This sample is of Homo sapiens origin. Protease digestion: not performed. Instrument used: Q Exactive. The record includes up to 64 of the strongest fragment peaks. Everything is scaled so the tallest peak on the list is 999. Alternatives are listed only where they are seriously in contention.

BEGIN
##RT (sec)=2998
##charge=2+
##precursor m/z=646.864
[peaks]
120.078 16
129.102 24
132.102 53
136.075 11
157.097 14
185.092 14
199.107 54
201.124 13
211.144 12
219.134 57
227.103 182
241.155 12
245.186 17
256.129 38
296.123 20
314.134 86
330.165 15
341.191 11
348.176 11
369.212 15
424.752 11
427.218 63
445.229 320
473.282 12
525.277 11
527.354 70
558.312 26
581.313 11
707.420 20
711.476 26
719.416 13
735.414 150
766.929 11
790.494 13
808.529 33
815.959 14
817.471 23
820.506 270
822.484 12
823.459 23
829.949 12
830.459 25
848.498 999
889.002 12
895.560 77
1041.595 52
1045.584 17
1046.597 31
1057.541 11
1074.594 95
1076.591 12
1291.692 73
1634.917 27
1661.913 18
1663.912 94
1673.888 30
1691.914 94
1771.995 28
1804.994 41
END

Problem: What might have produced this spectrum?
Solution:
* SPRPSPLLPESL: 99%

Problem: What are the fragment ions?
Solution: 132.102 y1; 157.097 a2; 185.092 b2; 199.107 int(PE-CO); 201.124 y2-H2O; 211.144 int(PL); 219.134 y2; 227.103 int(PE); 296.123 int(PES-H2O); 314.134 int(PES); 330.165 y3-H2O; 341.191 b3; 348.176 y3; 424.752 b8^2+; 427.218 y4-H2O; 445.229 y4; 473.282 b9^2+; 525.277 b5; 558.312 y5; 581.313 b11^2+; 707.420 a7; 735.414 b7; 820.506 a8; 848.498 b8; 1046.597 a10; 1074.594 b10